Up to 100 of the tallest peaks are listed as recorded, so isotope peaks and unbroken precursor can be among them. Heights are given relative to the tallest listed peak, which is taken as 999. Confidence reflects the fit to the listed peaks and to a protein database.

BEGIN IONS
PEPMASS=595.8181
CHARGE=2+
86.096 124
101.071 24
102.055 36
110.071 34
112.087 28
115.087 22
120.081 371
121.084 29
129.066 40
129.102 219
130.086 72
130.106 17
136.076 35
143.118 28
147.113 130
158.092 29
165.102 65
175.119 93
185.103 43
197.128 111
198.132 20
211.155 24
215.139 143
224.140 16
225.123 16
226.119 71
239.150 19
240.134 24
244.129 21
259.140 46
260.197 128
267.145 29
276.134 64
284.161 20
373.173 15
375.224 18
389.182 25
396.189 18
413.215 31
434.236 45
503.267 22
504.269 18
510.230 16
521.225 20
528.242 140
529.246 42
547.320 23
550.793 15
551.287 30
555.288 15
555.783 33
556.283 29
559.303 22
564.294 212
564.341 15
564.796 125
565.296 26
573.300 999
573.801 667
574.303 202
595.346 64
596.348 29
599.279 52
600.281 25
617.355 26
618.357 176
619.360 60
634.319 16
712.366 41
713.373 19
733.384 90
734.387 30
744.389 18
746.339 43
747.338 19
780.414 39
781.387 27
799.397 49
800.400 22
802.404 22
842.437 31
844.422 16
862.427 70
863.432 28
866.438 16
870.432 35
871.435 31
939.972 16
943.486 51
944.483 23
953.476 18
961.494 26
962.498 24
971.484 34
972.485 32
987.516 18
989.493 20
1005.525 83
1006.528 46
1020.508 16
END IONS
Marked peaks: b5 573.300, F immonium 120.081, y1-18 129.102, b5 iso1 574.303, y5 618.357, y1 147.113, y2 260.197, L/I immonium 86.096, y8-17 1005.525, y1-17 130.086, y5 iso1 619.360, b7-17 799.397, y8-17 iso1 1006.528, E immonium 102.055, F immonium iso1 121.084, b7-17 iso1 800.400, y8-17^2 503.267, internal N(deam)K 244.129, y3 375.224, y1-18 iso1 130.106, b5-18 555.288, internal KEN(deam) 373.173
Assignment: APFKEN(deam)KN(deam)IK
Assignment confidence: good, 90%
Could also be: nothing close
Elemental formula: C54H87N13O17; Monoisotopic mass: 1189.6343 Da; Mass error: -10.6 ppm; Matched intensity: 44%; Stretches of unproven order: A1-E5, N6-K7

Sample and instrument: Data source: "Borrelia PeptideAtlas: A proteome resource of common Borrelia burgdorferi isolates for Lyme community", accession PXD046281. Species: Borreliella burgdorferi. Sample details: run type: fraction series; strain: B31-5A4; extract: total proteome, high pH reversed-phase fractionation; fraction: fraction 14.